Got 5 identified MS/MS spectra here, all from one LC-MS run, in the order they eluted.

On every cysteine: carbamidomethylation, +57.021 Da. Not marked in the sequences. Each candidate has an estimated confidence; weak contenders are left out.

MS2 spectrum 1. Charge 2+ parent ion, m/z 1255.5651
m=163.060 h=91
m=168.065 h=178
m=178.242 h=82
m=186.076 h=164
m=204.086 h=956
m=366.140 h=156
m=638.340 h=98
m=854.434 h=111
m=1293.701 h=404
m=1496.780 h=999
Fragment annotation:
- y5, 638.340
- y7 +TD, 854.434
- ox HexNAc-2H2O, 168.065
- ox HexNAc-H2O, 186.076
- ox HexNAc, 204.086
- ox HexHexNAc, 366.140
- Y0, 1293.701
- Y1, 1496.780
Possible identities:
1. VLN(HexNAc2Hex5)LTDNTYLK: 0.90
Chemical formula: C104H172N16O54
Calculated monoisotopic mass: 2509.1205 Da
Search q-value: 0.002
Source protein: Integrin alpha-9 (ITGA9, Q13797)

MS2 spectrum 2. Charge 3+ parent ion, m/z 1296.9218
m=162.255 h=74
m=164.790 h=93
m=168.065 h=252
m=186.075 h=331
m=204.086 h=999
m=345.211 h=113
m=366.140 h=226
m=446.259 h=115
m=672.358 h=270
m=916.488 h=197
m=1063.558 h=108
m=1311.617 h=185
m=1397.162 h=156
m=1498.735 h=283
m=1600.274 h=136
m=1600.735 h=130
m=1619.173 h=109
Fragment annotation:
- y3 +PTK, 345.211
- y4 +T, 446.259
- y6 +PE, 672.358
- y8 +PF, 916.488
- y9 +F, 1063.558
- ox HexNAc-2H2O, 168.065
- ox HexNAc-H2O, 186.075
- ox HexNAc, 204.086
- ox HexHexNAc, 366.140
- Y0 2+, 1397.162
- Y1 2+, 1498.735
- Y2 2+, 1600.274
Possible identities:
1. VFKPPSSTEALN(HexNAc3Hex3)DSQEFPFPETPTK: 0.90
Chemical formula: C169H258N32O72
Calculated monoisotopic mass: 3887.7511 Da
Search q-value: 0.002
Source protein: Membralin (TMEM259, Q4ZIN3)

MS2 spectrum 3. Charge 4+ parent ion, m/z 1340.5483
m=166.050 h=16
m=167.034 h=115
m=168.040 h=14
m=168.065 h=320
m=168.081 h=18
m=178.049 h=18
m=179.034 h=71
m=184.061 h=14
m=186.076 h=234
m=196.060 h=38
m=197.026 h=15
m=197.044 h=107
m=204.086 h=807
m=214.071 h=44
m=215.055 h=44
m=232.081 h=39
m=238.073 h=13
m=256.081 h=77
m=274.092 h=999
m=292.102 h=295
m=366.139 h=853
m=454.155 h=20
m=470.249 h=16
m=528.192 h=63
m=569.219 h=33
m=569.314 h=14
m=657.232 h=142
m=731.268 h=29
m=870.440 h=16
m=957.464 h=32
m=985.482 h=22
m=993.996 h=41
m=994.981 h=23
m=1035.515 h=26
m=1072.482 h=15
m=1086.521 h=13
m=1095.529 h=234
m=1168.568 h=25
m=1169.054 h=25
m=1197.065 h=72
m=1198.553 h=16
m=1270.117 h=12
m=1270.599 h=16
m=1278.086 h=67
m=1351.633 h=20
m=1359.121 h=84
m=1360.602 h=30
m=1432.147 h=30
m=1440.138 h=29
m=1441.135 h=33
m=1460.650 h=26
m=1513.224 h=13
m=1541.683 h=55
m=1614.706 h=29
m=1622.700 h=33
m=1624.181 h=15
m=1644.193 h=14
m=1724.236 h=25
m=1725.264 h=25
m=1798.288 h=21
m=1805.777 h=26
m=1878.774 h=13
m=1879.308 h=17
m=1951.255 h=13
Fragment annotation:
- y4, 470.249
- y5 +V, 569.314
- y8 +ATE, 870.440
- y9 +S, 957.464
- y10 +D, 1072.482
- ox HexNAc-2H2O, 168.065
- ox HexNAc-H2O, 186.076
- ox HexNAc, 204.086
- ox NeuAc-H2O, 274.092
- ox NeuAc, 292.102
- ox HexHexNAc, 366.139
- ox Hex2HexNAc, 528.192
- ox HexHexNAcNeuAc, 657.232
- Y0 2+, 993.996
- Y1 2+, 1095.529
- Y1+Fuc 2+, 1168.568
- Y2 2+, 1197.065
- Y2+Fuc 2+, 1270.117
- Y3 2+, 1278.086
- Y4 2+, 1359.121
- Y5 2+, 1440.138
Possible identities:
1. ILLTCSLN(HexNAc6Hex7Fuc1NeuAc3)DSATEVTGHR: 0.90
Chemical formula: C211H348N34O123S
Calculated monoisotopic mass: 5358.1742 Da
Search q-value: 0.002
Source protein: Basigin (BSG, P35613)

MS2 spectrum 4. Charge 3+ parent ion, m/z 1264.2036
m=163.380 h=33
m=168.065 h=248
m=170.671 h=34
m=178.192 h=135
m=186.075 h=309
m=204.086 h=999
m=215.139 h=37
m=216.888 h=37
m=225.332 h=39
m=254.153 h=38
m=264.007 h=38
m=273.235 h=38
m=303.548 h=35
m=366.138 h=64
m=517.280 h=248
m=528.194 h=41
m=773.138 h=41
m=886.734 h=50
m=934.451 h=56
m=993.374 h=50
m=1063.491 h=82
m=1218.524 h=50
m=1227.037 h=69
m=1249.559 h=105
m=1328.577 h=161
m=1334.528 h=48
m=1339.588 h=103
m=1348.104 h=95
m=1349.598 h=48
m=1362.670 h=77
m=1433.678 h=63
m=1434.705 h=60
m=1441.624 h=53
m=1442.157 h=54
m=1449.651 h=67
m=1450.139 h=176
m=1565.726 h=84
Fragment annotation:
- y4, 517.280
- y7 +ECK, 934.451
- y8 +E, 1063.491
- y9 +W, 1249.559
- y10 +L, 1362.670
- y11 +A, 1433.678
- y20 2+, 1227.037
- b20 2+, 1218.524
- a2, 215.139
- ox HexNAc-2H2O, 168.065
- ox HexNAc-H2O, 186.075
- ox HexNAc, 204.086
- ox HexHexNAc, 366.138
- ox Hex2HexNAc, 528.194
- Y0 2+, 1348.104
- Y1 2+, 1449.651
Possible identities:
1. ELPGVCN(HexNAc3Hex3)ETMMALWEECKPCLK: 0.90
Chemical formula: C156H252N32O66S5
Calculated monoisotopic mass: 3789.5950 Da
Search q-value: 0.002
Source protein: Clusterin (CLU, P10909)

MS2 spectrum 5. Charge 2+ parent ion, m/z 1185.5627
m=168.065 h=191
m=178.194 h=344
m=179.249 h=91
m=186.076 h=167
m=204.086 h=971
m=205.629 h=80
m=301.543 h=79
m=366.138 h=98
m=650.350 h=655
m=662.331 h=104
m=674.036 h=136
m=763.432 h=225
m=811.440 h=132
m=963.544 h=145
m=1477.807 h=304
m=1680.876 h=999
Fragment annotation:
- y6, 650.350
- y7 +L, 763.432
- y9 +SL, 963.544
- b7-NH3, 811.440
- ox HexNAc-2H2O, 168.065
- ox HexNAc-H2O, 186.076
- ox HexNAc, 204.086
- ox HexHexNAc, 366.138
- Y0, 1477.807
- Y1, 1680.876
Possible identities:
1. LN(HexNAc2Hex3)WTSLLPASFTK: 0.90
Chemical formula: C104H164N18O44
Calculated monoisotopic mass: 2369.1149 Da
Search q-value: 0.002
Source protein: Neutral cholesterol ester hydrolase 1 (NCEH1, Q6PIU2)

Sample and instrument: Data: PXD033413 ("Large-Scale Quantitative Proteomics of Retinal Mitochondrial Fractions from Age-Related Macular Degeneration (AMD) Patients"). Sampled organism(s): Homo sapiens. Experimental condition: material: retinal pigment epithelium, organelle-enriched fraction; clinical group: no AMD (Minnesota Grading System stage 1). Cleavage enzyme: trypsin. Acquired on Orbitrap Fusion Lumos.